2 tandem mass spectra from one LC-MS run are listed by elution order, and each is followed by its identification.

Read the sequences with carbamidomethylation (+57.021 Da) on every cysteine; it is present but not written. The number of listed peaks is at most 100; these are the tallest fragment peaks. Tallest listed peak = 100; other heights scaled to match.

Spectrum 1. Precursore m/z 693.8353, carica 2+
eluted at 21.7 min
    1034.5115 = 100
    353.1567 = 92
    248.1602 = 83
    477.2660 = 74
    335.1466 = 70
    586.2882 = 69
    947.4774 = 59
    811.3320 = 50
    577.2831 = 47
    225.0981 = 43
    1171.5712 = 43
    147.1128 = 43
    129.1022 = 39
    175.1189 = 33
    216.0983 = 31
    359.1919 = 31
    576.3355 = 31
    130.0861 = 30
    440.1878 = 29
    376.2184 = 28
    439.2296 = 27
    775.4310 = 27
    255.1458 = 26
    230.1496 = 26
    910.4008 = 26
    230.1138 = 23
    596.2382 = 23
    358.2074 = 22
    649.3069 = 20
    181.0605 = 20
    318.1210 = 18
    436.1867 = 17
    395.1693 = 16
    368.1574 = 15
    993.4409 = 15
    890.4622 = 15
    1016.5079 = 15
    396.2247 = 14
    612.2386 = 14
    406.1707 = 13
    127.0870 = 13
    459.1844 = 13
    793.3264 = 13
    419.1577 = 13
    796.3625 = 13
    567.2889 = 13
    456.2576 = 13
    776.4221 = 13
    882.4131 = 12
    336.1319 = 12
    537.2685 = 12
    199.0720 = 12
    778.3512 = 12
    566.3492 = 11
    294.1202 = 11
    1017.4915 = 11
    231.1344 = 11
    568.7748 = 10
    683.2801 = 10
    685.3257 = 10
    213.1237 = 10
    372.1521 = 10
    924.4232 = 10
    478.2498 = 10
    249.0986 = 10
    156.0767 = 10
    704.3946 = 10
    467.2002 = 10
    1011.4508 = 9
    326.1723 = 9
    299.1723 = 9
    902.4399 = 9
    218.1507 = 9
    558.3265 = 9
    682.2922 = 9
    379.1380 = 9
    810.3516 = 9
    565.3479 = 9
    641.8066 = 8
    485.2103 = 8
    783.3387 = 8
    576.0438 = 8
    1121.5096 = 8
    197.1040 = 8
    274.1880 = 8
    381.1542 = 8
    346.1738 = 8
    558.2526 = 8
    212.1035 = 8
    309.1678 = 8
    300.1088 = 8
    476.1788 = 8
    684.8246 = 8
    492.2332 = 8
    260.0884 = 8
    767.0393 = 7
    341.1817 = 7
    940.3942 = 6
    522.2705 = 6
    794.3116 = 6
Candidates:
- SQHSGN(+0.98)AQVTQTK, probability 0.99
Monoisotopic mass: 1385.6535 Da
Fragment matches:
y1-H2O 129.1022
y1-NH3 130.0861
y1 147.1128
internal HS-CO 197.1040
b2-NH3 199.0720
internal TQ-H2O 212.1035
b2 216.0983
internal HS 225.0981
internal TQ 230.1138
y2-H2O 230.1496
y2-NH3 231.1344
y2 248.1602
internal SGN(+0.98) 260.0884
internal AQV 299.1723
b3-H2O 335.1466
b3-NH3 336.1319
b3 353.1567
y3-H2O 358.2074
y3-NH3 359.1919
internal GN(+0.98)AQ 372.1521
y3 376.2184
b8++ 406.1707
b4 440.1878
y4 477.2660
y5-H2O 558.3265
y5 576.3355
y11-H2O++ 577.2831
y11++ 586.2882
b6 612.2386
y12-NH3++ 641.8066
b7 683.2801
precursor-H2O++ 684.8246
precursor-NH3++ 685.3257
y6 704.3946
y7 775.4310
a8 783.3387
b8-H2O 793.3264
b8-NH3 794.3116
b8 811.3320
y8 890.4622
b9 910.4008
y9 947.4774
b10-H2O 993.4409
b10 1011.4508
y10-H2O 1016.5079
y10-NH3 1017.4915
y10 1034.5115
y11 1171.5712

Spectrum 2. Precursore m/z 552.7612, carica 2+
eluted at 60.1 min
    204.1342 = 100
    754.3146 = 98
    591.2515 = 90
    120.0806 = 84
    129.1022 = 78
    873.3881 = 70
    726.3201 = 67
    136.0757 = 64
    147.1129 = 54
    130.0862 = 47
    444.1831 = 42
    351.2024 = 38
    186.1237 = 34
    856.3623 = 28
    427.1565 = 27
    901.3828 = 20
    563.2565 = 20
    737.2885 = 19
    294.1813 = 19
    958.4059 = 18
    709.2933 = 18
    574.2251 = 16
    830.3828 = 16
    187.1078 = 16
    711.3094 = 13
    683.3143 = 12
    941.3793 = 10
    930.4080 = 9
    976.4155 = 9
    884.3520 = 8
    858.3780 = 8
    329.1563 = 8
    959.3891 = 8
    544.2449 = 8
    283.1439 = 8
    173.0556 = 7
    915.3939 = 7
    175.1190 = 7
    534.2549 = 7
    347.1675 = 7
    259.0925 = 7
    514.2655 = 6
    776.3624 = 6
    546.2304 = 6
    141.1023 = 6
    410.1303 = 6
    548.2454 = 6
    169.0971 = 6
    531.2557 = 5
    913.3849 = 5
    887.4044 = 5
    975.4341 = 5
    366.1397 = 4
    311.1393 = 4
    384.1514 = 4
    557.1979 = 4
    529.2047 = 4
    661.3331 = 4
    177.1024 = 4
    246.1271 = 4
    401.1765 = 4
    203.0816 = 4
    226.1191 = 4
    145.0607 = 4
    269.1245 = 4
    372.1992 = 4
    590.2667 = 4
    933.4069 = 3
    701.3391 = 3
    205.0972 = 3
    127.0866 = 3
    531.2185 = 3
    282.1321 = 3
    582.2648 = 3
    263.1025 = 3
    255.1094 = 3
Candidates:
- (+43.01)-ERDFYFGK, probability 0.99
Monoisotopic mass: 1103.5036 Da
Fragment matches:
immonium F 120.0806
y1-H2O 129.1022
y1-NH3 130.0862
immonium Y 136.0757
a1 145.0607
y1 147.1129
b1 173.0556
internal FG-CO 177.1024
y2-H2O 186.1237
y2-NH3 187.1078
y2 204.1342
internal FG 205.0972
internal DF 263.1025
internal FY-CO 283.1439
internal FY 311.1393
b2 329.1563
y3 351.2024
b3-NH3 427.1565
b3 444.1831
y4 514.2655
precursor-NH3++ 544.2449
a4 563.2565
b4-NH3 574.2251
internal RDFY 582.2648
b4 591.2515
y5 661.3331
a5 726.3201
b5-NH3 737.2885
b5 754.3146
y6 776.3624
a6 873.3881
b6-NH3 884.3520
b6 901.3828
a7 930.4080
b7-NH3 941.3793
b7 958.4059

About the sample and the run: Sampled organism(s): Homo sapiens. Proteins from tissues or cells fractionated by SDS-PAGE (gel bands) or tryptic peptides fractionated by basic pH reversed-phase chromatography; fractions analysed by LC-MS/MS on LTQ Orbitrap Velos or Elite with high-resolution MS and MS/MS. Protein cleavage by trypsin. Tandem mass spectra were obtained by HCD.